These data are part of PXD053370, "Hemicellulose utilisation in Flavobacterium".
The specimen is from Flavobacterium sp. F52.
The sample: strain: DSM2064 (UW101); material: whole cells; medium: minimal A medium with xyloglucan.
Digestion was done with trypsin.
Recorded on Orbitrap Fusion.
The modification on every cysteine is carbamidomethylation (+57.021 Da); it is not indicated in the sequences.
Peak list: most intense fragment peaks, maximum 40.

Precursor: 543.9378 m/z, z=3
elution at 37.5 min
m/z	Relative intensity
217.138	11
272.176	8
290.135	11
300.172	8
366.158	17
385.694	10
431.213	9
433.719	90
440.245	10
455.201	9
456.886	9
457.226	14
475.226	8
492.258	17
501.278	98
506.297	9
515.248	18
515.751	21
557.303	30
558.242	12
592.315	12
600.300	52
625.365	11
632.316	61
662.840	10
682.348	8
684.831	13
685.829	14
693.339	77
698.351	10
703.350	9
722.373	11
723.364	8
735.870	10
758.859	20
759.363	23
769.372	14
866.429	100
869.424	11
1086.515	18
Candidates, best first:
* IMWLGYPHMPTGAR (prob. 99%)
Modified residues: none | Calculated mass: 1628.7956 Da | Precursor mass error: -2.5 ppm | Matched intensity: 73% | Bond coverage: 9 of 13 | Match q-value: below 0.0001 | Order taken from the database: P10-R14
Fragment annotation:
- 866.429: y8
- 501.278: y5
- 433.719: y8 2+
- 693.339: y12 2+
- 632.316: y6
- 600.300: y11 2+
- 759.363: y13 2+ iso1
- 515.751: y9 2+ iso1
- 758.859: y13 2+
- 1086.515: y10
- 515.248: y9 2+
- 366.158: int(PHM)
- 769.372: y7
- 684.831: y12-NH3 2+
- 217.138: a2
- 431.213: b3
- 455.201: int(GYPH)
- 300.172: int(WL)
- 272.176: int(WL-CO)